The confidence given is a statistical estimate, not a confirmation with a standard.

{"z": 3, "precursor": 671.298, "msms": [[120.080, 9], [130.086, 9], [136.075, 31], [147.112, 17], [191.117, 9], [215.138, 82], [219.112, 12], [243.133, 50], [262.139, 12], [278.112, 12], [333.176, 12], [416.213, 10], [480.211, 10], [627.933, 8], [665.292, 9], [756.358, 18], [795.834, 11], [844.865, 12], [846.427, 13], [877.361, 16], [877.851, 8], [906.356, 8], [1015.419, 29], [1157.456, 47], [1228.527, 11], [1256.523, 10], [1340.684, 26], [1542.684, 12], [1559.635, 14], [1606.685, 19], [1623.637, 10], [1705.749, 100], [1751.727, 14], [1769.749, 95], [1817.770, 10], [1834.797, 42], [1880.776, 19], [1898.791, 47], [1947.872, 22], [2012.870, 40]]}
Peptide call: unassigned
Measured neutral mass: 2010.872 Da

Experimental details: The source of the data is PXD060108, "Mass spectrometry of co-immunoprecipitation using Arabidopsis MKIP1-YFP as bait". Organism: Arabidopsis thaliana. Sample conditions: strain: Col-0; extract: anti-YFP co-immunoprecipitate. Digested with trypsin. Data acquired on Q Exactive. Where isotope peaks gave a fragment's charge, it was converted to its singly charged m/z.